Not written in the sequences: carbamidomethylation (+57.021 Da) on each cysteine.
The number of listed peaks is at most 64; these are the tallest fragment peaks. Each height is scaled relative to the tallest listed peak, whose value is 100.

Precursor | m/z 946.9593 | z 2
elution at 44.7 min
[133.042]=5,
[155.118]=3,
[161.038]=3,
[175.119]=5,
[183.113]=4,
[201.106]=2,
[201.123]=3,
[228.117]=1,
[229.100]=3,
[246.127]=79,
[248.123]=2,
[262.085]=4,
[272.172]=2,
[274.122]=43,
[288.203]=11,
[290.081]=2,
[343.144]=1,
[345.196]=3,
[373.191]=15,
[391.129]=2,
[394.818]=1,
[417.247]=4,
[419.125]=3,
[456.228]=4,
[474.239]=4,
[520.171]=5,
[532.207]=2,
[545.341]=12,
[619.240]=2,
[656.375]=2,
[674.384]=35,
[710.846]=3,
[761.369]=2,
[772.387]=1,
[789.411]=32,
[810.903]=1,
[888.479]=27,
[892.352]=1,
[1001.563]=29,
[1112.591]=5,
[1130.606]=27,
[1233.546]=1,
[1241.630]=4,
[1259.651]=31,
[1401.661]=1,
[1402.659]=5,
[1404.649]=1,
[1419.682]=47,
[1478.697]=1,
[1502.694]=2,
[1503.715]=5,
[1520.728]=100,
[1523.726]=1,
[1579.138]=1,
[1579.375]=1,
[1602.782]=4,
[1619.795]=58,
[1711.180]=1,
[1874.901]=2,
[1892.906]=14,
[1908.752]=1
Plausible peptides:
- CIVTCEELVDEKEIR, 0.99
Elemental formula: C78H133N21O29S2; Calculated mass: 1891.9019 Da; Matched intensity: 93%; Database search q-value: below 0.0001; Precursor neutral mass: 1891.904 Da; Order not shown by the fragments: C1-I2
Identified fragments:
* 133.042 = a1
* 175.119 = y1
* 183.113 = internal-VT-H2O
* 201.123 = internal-VT
* 246.127 = a2
* 262.085 = internal-TC
* 274.122 = b2
* 288.203 = y2
* 290.081 = internal-CE
* 345.196 = a3
* 373.191 = b3
* 391.129 = internal-TCE
* 417.247 = y3
* 419.125 = internal-CEE
* 456.228 = b4-H2O
* 474.239 = b4
* 520.171 = internal-TCEE
* 532.207 = internal-CEEL
* 545.341 = y4
* 656.375 = y5-H2O
* 674.384 = y5
* 772.387 = y6-NH3
* 789.411 = y6
* 888.479 = y7
* 892.352 = b7
* 1001.563 = y8
* 1112.591 = y9-H2O
* 1130.606 = y9
* 1241.630 = y10-H2O
* 1259.651 = y10
* 1401.661 = y11-H2O
* 1402.659 = y11-NH3
* 1419.682 = y11
* 1520.728 = y12
* 1602.782 = y13-NH3
* 1619.795 = y13
* 1892.906 = parent

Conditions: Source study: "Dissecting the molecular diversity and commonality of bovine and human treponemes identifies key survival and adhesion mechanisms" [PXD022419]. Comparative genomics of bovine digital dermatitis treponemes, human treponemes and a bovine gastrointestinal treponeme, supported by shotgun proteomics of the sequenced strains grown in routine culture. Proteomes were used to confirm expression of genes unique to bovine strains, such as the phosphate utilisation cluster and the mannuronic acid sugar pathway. Sample conditions: organism: Treponema phagedenis; material: cell pellet. Cleavage enzyme: trypsin. Acquisition was done on Q Exactive.